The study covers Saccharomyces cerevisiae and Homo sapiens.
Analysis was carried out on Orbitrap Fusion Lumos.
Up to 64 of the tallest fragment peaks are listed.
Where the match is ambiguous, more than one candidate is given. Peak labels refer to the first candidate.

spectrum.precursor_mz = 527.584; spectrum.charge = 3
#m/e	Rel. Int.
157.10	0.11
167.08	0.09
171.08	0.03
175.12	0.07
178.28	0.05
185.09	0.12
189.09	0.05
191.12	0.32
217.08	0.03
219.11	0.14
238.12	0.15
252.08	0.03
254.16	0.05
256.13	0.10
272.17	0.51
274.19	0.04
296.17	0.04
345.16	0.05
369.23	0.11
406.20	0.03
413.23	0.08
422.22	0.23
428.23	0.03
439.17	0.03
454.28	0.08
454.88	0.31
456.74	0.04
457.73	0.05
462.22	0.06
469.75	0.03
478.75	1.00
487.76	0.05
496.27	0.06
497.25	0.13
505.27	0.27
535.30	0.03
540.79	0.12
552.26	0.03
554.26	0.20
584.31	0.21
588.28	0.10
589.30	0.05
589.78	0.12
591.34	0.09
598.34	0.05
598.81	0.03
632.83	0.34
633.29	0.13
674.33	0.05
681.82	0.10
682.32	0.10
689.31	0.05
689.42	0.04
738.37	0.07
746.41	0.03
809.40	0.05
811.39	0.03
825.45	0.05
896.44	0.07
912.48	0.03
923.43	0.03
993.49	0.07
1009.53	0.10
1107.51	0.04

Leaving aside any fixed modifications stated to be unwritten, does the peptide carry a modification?
Yes, this peptide carries phosphorylation on S12.

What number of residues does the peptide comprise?
Residues: 14.

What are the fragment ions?
157.10 -> int. PS-CO | 167.08 -> int. PS-H2O | 175.12 -> y1 | 185.09 -> int. PS | 191.12 -> a2 | 219.11 -> b2 | 238.12 -> int. APS-H2O | 254.16 -> y2-H2O | 256.13 -> int. APS | 272.17 -> y2 | 296.17 -> y5-H3PO4^2 | 345.16 -> y5^2 | 413.23 -> y7-H3PO4^2 | 439.17 -> y3 | 454.28 -> y4-H3PO4 | 454.88 -> y12^3 | 456.74 -> y8-H3PO4^2 | 462.22 -> y7^2 | 505.27 -> y9-H3PO4^2 | 540.79 -> y10-H3PO4^2 | 552.26 -> y4 | 554.26 -> y9^2 | 584.31 -> y11-H3PO4^2 | 589.78 -> y10^2 | 591.34 -> y5-H3PO4 | 632.83 -> y12-H3PO4^2 | 633.29 -> y11^2 | 681.82 -> y12^2 | 682.32 -> y12^2 M+1 | 689.31 -> y5 | 825.45 -> y7-H3PO4 | 912.48 -> y8-H3PO4 | 923.43 -> y7 | 1009.53 -> y9-H3PO4 | 1107.51 -> y9

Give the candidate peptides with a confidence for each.
FAPSAPSPHHIS[+79.9663]PR
Confidence: 99%